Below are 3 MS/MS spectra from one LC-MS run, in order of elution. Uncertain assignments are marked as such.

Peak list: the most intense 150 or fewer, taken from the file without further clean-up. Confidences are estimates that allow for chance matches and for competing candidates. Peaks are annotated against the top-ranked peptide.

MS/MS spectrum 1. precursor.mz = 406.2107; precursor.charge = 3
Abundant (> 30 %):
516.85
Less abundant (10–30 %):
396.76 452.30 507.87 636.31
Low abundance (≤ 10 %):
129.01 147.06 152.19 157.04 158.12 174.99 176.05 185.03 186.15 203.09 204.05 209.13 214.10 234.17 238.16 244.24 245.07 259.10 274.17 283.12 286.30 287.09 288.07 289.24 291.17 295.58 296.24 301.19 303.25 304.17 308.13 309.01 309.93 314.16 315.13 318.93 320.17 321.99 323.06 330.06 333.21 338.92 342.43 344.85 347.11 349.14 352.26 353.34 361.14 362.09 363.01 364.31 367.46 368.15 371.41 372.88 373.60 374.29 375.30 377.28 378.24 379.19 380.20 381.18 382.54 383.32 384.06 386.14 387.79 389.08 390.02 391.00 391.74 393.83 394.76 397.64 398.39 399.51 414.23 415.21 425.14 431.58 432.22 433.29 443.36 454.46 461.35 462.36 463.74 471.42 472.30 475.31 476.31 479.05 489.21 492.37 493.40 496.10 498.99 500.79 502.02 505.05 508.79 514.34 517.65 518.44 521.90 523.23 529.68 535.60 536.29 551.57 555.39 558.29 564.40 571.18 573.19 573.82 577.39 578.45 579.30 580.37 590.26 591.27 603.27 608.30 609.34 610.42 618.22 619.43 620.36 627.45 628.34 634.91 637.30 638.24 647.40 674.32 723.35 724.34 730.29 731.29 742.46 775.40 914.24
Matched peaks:
a2: 157.04
b2: 185.03
y10^3: 382.54
y7^2: 387.79
y8^2: 452.30
y9-H2O^2: 507.87
y9^2: 516.85
Match: ALEEALN[Deamidated]GDRK
P(correct): 98%
Runners-up: -
Bond coverage: 4 of 10; Observed mass: 1215.610 Da; Residues the ladder does not order: A5-K11

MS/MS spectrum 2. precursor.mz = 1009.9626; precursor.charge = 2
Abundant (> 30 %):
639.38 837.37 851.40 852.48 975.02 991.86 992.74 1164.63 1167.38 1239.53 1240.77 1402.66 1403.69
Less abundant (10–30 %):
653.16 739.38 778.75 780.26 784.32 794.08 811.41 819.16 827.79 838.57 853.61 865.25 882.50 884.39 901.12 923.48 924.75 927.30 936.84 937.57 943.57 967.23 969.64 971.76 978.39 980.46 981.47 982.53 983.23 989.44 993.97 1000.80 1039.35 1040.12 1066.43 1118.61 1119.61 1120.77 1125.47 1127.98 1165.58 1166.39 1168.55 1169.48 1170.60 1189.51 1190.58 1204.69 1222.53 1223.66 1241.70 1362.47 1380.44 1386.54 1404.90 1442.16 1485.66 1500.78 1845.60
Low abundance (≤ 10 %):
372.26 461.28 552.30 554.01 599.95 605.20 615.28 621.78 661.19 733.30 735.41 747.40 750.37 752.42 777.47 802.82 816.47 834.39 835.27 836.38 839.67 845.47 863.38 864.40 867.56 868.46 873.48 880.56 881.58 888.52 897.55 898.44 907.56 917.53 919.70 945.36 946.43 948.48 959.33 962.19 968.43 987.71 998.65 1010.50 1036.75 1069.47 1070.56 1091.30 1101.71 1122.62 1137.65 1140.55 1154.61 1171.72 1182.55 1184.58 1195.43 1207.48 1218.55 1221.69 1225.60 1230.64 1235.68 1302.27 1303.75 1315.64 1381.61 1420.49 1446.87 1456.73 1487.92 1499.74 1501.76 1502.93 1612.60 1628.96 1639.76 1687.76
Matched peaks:
y4: 552.30
a6: 605.20
b6-H2O: 615.28
y5: 639.38
y7-NH3: 834.39
y7: 851.40
y7 13C: 852.48
y8: 980.46
precursor-H2O^2: 1000.80
b9: 1039.35
a10: 1140.55
y10: 1223.66
b12-H2O: 1362.47
y11: 1386.54
y14: 1687.76
Match: FPSGE[Methyl]TYGWEPDSTYIR
P(correct): 80%
Runners-up: -
Observed mass: 2017.911 Da

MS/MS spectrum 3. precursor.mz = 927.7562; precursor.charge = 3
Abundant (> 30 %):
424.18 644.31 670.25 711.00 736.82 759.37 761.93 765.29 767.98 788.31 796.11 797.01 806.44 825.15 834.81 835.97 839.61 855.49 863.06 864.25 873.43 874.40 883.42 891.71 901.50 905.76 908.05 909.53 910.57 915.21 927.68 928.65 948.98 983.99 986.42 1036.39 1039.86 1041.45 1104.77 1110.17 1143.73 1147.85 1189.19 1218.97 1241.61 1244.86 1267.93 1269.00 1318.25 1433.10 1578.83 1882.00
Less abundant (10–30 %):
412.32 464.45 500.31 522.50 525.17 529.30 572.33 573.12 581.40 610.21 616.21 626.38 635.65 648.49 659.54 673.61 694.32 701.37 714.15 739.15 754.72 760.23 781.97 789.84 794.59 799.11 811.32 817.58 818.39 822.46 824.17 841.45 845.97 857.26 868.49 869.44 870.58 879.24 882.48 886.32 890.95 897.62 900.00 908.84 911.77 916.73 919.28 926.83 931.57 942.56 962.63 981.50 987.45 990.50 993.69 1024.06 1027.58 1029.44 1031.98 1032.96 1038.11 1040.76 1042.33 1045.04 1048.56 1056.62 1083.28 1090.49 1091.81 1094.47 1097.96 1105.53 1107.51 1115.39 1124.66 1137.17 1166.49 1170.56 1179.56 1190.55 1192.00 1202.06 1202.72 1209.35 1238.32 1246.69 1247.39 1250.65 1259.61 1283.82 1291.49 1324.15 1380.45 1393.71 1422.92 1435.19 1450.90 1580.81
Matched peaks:
b3: 424.18
y4-H2O: 529.30
y5: 644.31
y12^2: 711.00
y6: 759.37
y6 13C: 760.23
y13^2: 767.98
b14^2: 789.84
y15^2: 845.97
y7: 873.43
y7 13C: 874.40
y17^2: 983.99
y8: 986.42
y8 13C: 987.45
y19^2: 1041.45
b9: 1090.49
y9: 1115.39
b11: 1246.69
b14: 1578.83
Match: FEFYIGGFEVGNAFSELNDPDEQR isolated at M+1
P(correct): 98%
Runners-up: -
Bond coverage: 12 of 23; Observed mass: 2780.247 Da (M+1 peak); Residues the ladder does not order: F1-F3, Y4-I5, F8-E9, V10-G11, A13-F14, P20-R24

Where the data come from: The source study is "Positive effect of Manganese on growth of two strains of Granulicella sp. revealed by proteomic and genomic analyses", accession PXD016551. The sample was taken from Granulicella sp. Experimental condition: strain: 5B5; genome: CP046444; material: cells (cytosolic protein extract); time: day 4 of growth; medium: PSYL5 medium. The digesting enzyme was trypsin. MS2 spectra: CID, acquired on LTQ Orbitrap Velos. Fragments were measured at unit resolution, so match them within 0.5 m/z.